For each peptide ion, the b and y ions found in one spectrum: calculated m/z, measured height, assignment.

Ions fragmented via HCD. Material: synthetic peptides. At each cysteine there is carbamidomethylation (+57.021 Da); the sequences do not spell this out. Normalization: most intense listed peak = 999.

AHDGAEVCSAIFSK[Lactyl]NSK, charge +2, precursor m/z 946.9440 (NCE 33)
147.113 127 y(1)
209.103 999 b(2)
234.145 163 y(2)
324.130 284 b(3)
348.188 174 y(3)
381.152 142 b(4)
452.189 269 b(5)
548.304 152 y(4)
581.231 209 b(6)
635.336 228 y(5)
782.404 394 y(6)
1053.557 135 y(9)

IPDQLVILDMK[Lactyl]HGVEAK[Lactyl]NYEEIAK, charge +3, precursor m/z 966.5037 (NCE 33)
147.113 375 y(1)
211.144 151 b(2)
218.150 569 y(2)
326.171 212 b(3)
331.234 312 y(3)
454.230 999 b(4)
460.277 218 y(4)
567.314 187 b(5)
589.319 187 y(5)
666.382 371 b(6)
752.383 150 y(6)
779.466 173 b(7)
780.389 143 y(13)++
866.425 121 y(7)
945.967 103 y(15)++
1007.577 107 b(9)
1060.022 151 y(17)++
1116.564 311 y(18)++
1137.579 216 y(9)
1266.621 174 y(10)
1365.690 129 y(11)
1422.711 462 y(12)
1559.770 271 y(13)

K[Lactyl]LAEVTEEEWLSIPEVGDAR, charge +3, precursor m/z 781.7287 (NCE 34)
175.119 198 y(1)
246.156 386 y(2)
314.207 100 b(2)
372.188 114 y(7)++
385.245 40 b(3)
418.204 49 y(4)
514.287 61 b(4)
517.273 161 y(5)
613.356 48 b(5)
646.315 38 y(6)
714.403 34 b(6)
743.368 999 y(7)
744.367 373 b(12)++
843.446 68 b(7)
856.452 95 y(8)
943.484 401 y(9)
972.488 64 b(8)
1056.568 67 y(10)
1101.531 207 b(9)
1242.648 32 y(11)

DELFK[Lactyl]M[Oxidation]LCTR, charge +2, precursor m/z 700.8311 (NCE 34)
175.119 999 y(1)
245.077 671 b(2)
276.167 119 y(2)
358.161 129 b(3)